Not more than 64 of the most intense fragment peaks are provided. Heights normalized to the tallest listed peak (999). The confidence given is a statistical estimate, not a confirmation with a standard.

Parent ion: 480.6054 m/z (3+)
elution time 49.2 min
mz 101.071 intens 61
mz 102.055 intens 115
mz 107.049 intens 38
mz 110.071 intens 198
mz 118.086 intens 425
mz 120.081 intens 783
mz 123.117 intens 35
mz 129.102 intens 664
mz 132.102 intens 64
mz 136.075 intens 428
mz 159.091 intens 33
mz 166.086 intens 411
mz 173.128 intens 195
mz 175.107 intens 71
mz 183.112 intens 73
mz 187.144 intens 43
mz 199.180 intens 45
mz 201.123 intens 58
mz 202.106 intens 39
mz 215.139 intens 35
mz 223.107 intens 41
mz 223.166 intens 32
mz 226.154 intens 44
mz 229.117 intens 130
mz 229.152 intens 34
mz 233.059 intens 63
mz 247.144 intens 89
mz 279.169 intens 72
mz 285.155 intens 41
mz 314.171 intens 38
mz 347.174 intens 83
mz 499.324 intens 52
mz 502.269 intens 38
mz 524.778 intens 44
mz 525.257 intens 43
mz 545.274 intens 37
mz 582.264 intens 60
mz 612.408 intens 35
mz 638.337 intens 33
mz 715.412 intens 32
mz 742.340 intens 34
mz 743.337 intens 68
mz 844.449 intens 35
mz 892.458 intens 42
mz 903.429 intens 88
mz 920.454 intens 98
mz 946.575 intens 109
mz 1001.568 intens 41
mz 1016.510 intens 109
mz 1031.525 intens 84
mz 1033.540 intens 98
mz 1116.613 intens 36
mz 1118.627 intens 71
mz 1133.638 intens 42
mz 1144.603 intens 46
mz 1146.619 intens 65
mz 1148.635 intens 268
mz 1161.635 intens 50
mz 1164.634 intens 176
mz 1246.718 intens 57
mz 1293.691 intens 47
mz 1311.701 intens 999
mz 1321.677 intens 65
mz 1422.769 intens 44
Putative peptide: KYSDRLREIIF
Posterior probability: 0.99
Mods: none; Elemental formula: C66H106N18O18; Calculated monoisotopic mass: 1438.7932 Da; Matched intensity: 46%; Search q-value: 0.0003; Protein match: Neurobeachin-like protein 1 (NBEAL1, Q6ZS30); Protein's organism: Homo sapiens
Assignments:
- 166.086: y1
- 279.169: y2
- 946.575: y7
- 1148.635: y9
- 1311.701: y10
- 524.778: b8^2
- 1161.635: b9
- 1293.691: y10-18
- 1031.525: b8-17
- 1144.603: b9-17
- 1133.638: a9
- 102.055: imm E
- 120.081: imm F
- 136.075: imm Y

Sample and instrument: Source species: Homo sapiens. Measurement was carried out with no protease digestion. Source instrument: Q Exactive.